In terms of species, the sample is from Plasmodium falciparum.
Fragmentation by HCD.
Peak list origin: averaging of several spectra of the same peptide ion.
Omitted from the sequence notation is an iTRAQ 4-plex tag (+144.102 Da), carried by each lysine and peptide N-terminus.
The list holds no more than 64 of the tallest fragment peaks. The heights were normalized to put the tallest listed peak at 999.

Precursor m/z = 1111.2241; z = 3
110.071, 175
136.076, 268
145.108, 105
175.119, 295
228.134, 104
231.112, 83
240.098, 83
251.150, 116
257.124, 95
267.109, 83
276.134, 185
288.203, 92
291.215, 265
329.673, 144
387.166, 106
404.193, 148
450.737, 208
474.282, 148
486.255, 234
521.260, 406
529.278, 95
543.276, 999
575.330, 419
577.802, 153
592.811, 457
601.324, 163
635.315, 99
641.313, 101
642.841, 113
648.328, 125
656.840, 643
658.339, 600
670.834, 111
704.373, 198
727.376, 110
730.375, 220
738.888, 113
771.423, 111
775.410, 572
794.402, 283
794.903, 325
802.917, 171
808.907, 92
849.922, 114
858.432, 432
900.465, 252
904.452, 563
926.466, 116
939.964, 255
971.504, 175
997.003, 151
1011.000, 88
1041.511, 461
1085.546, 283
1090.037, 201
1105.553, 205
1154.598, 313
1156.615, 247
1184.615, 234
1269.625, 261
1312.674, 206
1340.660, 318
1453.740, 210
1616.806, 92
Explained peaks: 110.071 = H immonium | 136.076 = Y immonium | 145.108 = tag ion | 175.119 = y1 | 228.134 = internal-VQ | 251.150 = internal-LH | 257.124 = internal-QQ | 267.109 = internal-HE | 276.134 = internal-QF | 288.203 = y2 | 329.673 = b4(2+) | 404.193 = internal-QFQ | 450.737 = b6(2+) | 474.282 = y3 | 486.255 = b7(2+) | 521.260 = y8(2+) | 543.276 = b8(2+) | 575.330 = y4 | 577.802 = y9(2+) | 592.811 = b9(2+) | 635.315 = y10(2+) | 641.313 = b4-NH3 | 648.328 = b10-NH3(2+) | 656.840 = b10(2+) | 658.339 = b4 | 670.834 = y11(2+) | 704.373 = y5 | 727.376 = y12(2+) | 730.375 = b11(2+) | 771.423 = b5 | 775.410 = y6 | 794.402 = b12(2+) | 794.903 = b12(2+)+i | 808.907 = y13(2+) | 849.922 = b13-NH3(2+) | 858.432 = b13(2+) | 900.465 = b6 | 904.452 = y7 | 939.964 = b14(2+) | 971.504 = b7 | 1041.511 = y8 | 1085.546 = b8 | 1105.553 = precursor-NH3(3+) | 1154.598 = y9 | 1156.615 = a9 | 1184.615 = b9 | 1269.625 = y10 | 1312.674 = b10 | 1340.660 = y11 | 1453.740 = y12 | 1616.806 = y13
Best match: RQNDLEANVQFQQYLADLHEAETWIR
Conf.: very high
PTMs: only the fixed ones
Explained intensity: 88%
Cleavages seen: 22 of 25
Order not fixed by the main ion series: R1-D4